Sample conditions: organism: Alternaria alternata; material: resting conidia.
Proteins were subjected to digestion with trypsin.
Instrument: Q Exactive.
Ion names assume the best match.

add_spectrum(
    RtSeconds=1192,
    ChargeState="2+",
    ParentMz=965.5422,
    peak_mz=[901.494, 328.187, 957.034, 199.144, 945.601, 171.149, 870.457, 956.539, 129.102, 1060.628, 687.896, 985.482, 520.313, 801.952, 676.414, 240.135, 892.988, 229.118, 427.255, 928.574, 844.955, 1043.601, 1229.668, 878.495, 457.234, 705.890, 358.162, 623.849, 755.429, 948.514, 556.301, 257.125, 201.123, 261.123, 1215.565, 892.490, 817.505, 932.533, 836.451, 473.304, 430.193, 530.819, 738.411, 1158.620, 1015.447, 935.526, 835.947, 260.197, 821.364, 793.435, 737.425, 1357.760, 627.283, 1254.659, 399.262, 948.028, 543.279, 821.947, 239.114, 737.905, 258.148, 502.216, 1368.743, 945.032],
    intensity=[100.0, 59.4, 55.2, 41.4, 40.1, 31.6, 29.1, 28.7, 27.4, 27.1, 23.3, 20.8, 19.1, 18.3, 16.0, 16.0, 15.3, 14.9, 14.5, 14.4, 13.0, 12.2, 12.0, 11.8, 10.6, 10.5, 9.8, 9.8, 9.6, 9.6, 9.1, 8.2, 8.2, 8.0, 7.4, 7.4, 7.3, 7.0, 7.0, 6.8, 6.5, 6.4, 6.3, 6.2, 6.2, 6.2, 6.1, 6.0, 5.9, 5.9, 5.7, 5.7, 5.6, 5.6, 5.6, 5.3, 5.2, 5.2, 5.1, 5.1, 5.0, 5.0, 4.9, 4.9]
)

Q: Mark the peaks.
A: b3 at 328.187, precursor-NH3 2+ at 957.034, b2 at 199.144, y7 at 945.601, a2 at 171.149, b8 at 870.457, precursor-H2O 2+ at 956.539, y1-H2O at 129.102, y8 at 1060.628, y11 2+ at 687.896, b9 at 985.482, y4 at 520.313, y13 2+ at 801.952, y5 at 676.414, b15 2+ 13C at 892.988, VE internal at 229.118, b4 at 427.255, y7-NH3 at 928.574, y8-NH3 at 1043.601, y10-NH3 at 1229.668, b12 2+ at 705.890, EVE internal at 358.162, y10 2+ at 623.849, b7 at 755.429, b5 at 556.301, VE-CO internal at 201.123, PY internal at 261.123, b15 2+ at 892.490, b14 2+ 13C at 836.451, KADD internal at 430.193, y8 2+ at 530.819, b7-NH3 at 738.411, y9-NH3 at 1158.620, b14 2+ at 835.947, y2 at 260.197, y13-NH3 2+ at 793.435, b7-H2O at 737.425, y11-NH3 at 1357.760, b11 at 1254.659, a4 at 399.262

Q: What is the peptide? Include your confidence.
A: VVEVEKADDIRRPYIK
Match probability: 99%